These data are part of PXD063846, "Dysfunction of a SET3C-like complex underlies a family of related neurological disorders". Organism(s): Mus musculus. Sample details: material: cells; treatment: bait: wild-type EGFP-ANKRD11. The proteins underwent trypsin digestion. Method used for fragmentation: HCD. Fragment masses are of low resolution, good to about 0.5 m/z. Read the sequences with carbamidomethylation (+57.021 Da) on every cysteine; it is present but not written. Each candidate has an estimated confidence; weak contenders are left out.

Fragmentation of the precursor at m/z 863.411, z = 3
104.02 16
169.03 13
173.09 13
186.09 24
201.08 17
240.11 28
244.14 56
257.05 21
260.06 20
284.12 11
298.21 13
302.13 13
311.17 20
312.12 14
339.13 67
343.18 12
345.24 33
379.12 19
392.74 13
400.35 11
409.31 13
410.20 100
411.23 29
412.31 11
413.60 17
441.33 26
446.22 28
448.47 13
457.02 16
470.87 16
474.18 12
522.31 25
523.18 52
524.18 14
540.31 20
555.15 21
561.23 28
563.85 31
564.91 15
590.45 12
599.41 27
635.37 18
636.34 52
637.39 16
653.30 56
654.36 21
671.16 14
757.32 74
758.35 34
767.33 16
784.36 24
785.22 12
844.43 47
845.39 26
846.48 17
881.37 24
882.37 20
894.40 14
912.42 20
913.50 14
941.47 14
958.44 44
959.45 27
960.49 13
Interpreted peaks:
ion	m/z
y2	244.14
y3	345.24
y3++	173.09
y4	446.22
y5	561.23
y7	757.32
y8	844.43
y9	958.44
b2	240.11
b3	339.13
b4	410.20
b5	523.18
b6	636.34
b7	767.33
y9-NH3	941.47
a3	311.17
immonium M	104.02
b4 isotope	411.23
b5 isotope	524.18
b6 isotope	637.39
y7 isotope	758.35
y8 isotope	845.39
y9 isotope	959.45
Best candidate: (-17.03)-QQVALLMQM(+15.99)TAEESANSPVDTTPK, probability 65%; else (-17.03)-QQVALLM(+15.99)QMTAEESANSPVDTTPK, probability 30%
The site of the modification is ambiguous.